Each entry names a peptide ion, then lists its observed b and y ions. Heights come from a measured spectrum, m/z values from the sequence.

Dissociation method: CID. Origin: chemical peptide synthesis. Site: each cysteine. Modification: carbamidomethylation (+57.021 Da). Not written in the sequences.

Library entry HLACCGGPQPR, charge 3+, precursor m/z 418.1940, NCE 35
175.119 / 20 "y1"
241.613 / 70 "b4^2"
249.145 / 470 "y4^2"
251.150 / 60 "b2"
272.172 / 340 "y2"
277.656 / 150 "y5^2"
306.167 / 100 "y6^2"
322.187 / 170 "b3"
350.139 / 370 "b6^2"
378.649 / 999 "b7^2"
386.182 / 100 "y7^2"
400.230 / 160 "y3"
427.176 / 10 "b8^2"
466.197 / 20 "y8^2"
482.218 / 110 "b4"
491.205 / 340 "b9^2"
497.283 / 979 "y4"
501.716 / 20 "y9^2"
539.732 / 40 "b10^2"
554.305 / 250 "y5"
558.258 / 10 "y10^2"
611.326 / 270 "y6"
642.249 / 50 "b5"
699.270 / 70 "b6"
756.292 / 190 "b7"
771.357 / 10 "y7"

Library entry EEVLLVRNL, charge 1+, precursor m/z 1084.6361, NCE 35
358.161 / 50 "b3"
402.246 / 30 "y3"
471.245 / 70 "b4"
501.314 / 30 "y4"
584.329 / 100 "b5"
614.398 / 40 "y5"
683.397 / 50 "b6"
727.482 / 70 "y6"
826.551 / 999 "y7"
839.499 / 400 "b7"
953.541 / 330 "b8"
955.594 / 539 "y8"

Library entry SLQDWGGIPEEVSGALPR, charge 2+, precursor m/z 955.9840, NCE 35
272.172 / 10 "y2"
385.256 / 50 "y3"
444.209 / 10 "b4"
513.314 / 30 "y5"
600.346 / 90 "y6"
612.833 / 10 "y12^2"
630.288 / 40 "b5"
687.310 / 20 "b6"
699.415 / 40 "y7"
734.383 / 10 "y14^2"
744.331 / 30 "b7"
828.457 / 30 "y8"
855.926 / 60 "y16^2"
857.415 / 440 "b8"
912.468 / 10 "y17^2"
1054.553 / 999 "y10"
1083.510 / 10 "b10"
1167.637 / 30 "y11"
1212.553 / 10 "b11"
1224.658 / 50 "y12"
1281.680 / 130 "y13"
1311.622 / 40 "b12"
1398.654 / 10 "b13"
1467.759 / 20 "y14"
1526.712 / 40 "b15"
1582.786 / 10 "y15"
1639.796 / 50 "b16"

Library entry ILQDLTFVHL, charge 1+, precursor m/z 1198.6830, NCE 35
368.229 / 20 "y3"
470.261 / 50 "b4"
515.298 / 70 "y4"
583.345 / 20 "b5"
616.345 / 80 "y5"
684.393 / 50 "b6"
729.429 / 110 "y6"
831.461 / 130 "b7"
844.456 / 50 "y7"
930.529 / 260 "b8"
972.515 / 40 "y8"
1067.588 / 999 "b9"
1085.599 / 130 "y9"

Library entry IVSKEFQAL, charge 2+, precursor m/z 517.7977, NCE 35
203.139 / 80 "y2"
213.160 / 250 "b2"
214.647 / 20 "b4^2"
300.192 / 20 "b3"
331.198 / 30 "y3"
416.732 / 40 "b7^2"
428.287 / 20 "b4"
452.250 / 360 "b8^2"
461.256 / 30 "y8^2"
478.266 / 30 "y4"
557.329 / 30 "b5"
607.309 / 10 "y5"
704.398 / 70 "b6"
735.404 / 30 "y6"
822.436 / 999 "y7"
832.456 / 220 "b7"
903.493 / 120 "b8"
921.504 / 40 "y8"

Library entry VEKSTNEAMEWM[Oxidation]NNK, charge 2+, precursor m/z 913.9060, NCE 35
261.156 / 55 "y2"
357.213 / 83 "b3"
375.199 / 55 "y3"
430.211 / 83 "b8^2"
444.245 / 28 "b4"
484.702 / 83 "y7^2"
522.234 / 222 "y4"
545.293 / 83 "b5"
653.293 / 83 "b11^2"
659.336 / 194 "b6"
692.287 / 111 "y11^2"
708.313 / 527 "y5"
726.810 / 83 "b12^2"
735.803 / 139 "y12^2"
783.832 / 278 "b13^2"
788.378 / 194 "b7"
799.851 / 999 "y13^2"
837.356 / 416 "y6"
840.853 / 444 "b14^2"
859.416 / 416 "b8"
864.372 / 305 "y14^2"
968.396 / 305 "y7"
990.456 / 278 "b9"
1039.434 / 527 "y8"
1119.499 / 305 "b10"
1168.476 / 194 "y9"
1282.519 / 278 "y10"
1305.578 / 139 "b11"
1383.567 / 222 "y11"
1452.613 / 194 "b12"
1470.599 / 416 "y12"
1566.656 / 55 "b13"
1598.694 / 28 "y13"

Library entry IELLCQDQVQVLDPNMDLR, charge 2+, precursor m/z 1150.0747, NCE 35
403.230 / 20 "y3"
469.302 / 10 "b4"
534.270 / 30 "y4"
648.313 / 10 "y5"
745.366 / 999 "y6"
757.391 / 20 "b6"
860.393 / 749 "y7"
872.418 / 40 "b7"
915.927 / 30 "y15^2"
972.469 / 40 "y16^2"
973.477 / 360 "y8"
1000.477 / 50 "b8"
1029.011 / 40 "y17^2"
1072.546 / 250 "y9"
1093.533 / 10 "y18^2"
1099.545 / 230 "b9"
1200.604 / 290 "y10"
1227.604 / 120 "b10"
1299.673 / 90 "y11"
1326.672 / 270 "b11"
1427.731 / 50 "y12"
1439.756 / 330 "b12"
1542.758 / 50 "y13"
1554.783 / 350 "b13"
1670.817 / 20 "y14"
1830.847 / 30 "y15"
1896.919 / 20 "b16"

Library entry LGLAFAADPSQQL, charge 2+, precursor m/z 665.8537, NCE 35
260.160 / 97 "y2"
355.234 / 97 "b4"
502.302 / 290 "b5"
572.304 / 548 "y5"
573.340 / 290 "b6"
644.377 / 999 "b7"
687.331 / 773 "y6"
758.368 / 226 "y7"
759.404 / 709 "b8"
829.405 / 290 "y8"
943.488 / 64 "b10"
976.473 / 226 "y9"
1047.510 / 64 "y10"
1071.547 / 322 "b11"
1199.605 / 64 "b12"

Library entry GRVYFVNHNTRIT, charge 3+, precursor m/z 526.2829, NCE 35
214.130 / 30 "b2"
312.169 / 30 "b5^2"
361.703 / 30 "b6^2"
371.204 / 484 "y6^2"
389.251 / 61 "y3"
428.225 / 242 "y7^2"
476.262 / 61 "b4"
477.759 / 182 "y8^2"
487.254 / 999 "b8^2"
490.298 / 379 "y4"
544.275 / 272 "b9^2"
551.294 / 30 "y9^2"
594.799 / 61 "b10^2"
604.341 / 863 "y5"
623.330 / 288 "b5"
632.825 / 45 "y10^2"
672.850 / 121 "b11^2"
682.359 / 136 "y11^2"
722.398 / 333 "b6"
729.392 / 76 "b12^2"
741.400 / 242 "y6"
836.441 / 515 "b7"
855.443 / 136 "y7"